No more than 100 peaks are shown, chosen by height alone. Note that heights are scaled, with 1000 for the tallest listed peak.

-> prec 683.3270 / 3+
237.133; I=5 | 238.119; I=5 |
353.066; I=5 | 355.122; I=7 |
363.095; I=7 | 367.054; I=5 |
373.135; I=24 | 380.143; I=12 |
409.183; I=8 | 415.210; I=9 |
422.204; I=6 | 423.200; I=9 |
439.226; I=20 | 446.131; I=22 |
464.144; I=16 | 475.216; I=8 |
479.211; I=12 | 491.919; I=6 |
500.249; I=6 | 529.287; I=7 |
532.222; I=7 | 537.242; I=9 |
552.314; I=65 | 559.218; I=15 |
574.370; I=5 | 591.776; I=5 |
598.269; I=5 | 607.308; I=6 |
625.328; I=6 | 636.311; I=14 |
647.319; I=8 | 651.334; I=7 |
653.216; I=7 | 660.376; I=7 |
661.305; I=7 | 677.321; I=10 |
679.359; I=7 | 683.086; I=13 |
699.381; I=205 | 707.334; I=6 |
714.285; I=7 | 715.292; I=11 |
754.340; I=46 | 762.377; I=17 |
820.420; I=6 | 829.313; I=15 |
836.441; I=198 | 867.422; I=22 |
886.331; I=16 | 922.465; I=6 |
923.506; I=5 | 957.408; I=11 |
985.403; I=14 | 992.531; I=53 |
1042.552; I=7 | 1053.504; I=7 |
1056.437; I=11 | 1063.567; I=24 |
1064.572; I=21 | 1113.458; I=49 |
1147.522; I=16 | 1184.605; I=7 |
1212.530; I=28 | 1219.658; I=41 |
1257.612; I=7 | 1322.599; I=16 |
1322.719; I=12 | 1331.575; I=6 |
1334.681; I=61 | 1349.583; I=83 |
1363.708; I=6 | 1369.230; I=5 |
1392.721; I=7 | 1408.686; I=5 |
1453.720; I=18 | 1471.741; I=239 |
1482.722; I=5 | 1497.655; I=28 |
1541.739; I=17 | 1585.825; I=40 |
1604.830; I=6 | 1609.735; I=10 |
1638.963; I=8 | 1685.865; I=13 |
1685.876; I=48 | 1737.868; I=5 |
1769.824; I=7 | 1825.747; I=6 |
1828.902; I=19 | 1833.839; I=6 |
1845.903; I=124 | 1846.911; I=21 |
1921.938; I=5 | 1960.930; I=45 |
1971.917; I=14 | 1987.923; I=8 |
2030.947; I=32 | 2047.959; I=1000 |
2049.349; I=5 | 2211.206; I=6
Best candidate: SDC(cam)TIHDGVAGVHFIYTR
Match confidence: 99%
Close rivals: none found
Modified residues: carbamidomethylation on C3; Elemental formula: C89H134N26O28S; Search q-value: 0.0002; Protein: Heterogeneous nuclear ribonucleoprotein F (Hnrnpf, Q9Z2X1); Taxon: Mus musculus; Termini: one end was not made by the enzyme
Fragment assignments: 237.133 = VH internal; 363.095 = b3; 409.183 = HDGV internal; 422.204 = y3-NH3; 423.200 = IHDG internal; 439.226 = y3; 446.131 = b4-H2O; 464.144 = b4; 552.314 = y4; 559.218 = b5-H2O; 677.321 = precursor-H2O+++; 699.381 = y5; 714.285 = b6; 829.313 = b7; 836.441 = y6; 886.331 = b8; 957.408 = a9; 985.403 = b9; 992.531 = y8; 1056.437 = b10; 1063.567 = y9; 1064.572 = y9 iso1; 1113.458 = b11; 1212.530 = b12; 1219.658 = y11; 1331.575 = b13-H2O; 1334.681 = y12; 1349.583 = b13; 1453.720 = y13-H2O; 1471.741 = y13; 1609.735 = b15; 1685.876 = y15; 1845.903 = y16; 1846.911 = y16 iso1; 1960.930 = y17; 2047.959 = precursor

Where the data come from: Sample species: Mus musculus. Recorded for this sample: treatment: proximity-dependent biotinylation of Lima1 interactors; extract: anti-biotin antibody enrichment of biotinylated peptides. Digestion: trypsin. Acquisition was done on timsTOF Pro. The software merged each recognised isotope cluster into one peak at charge 1.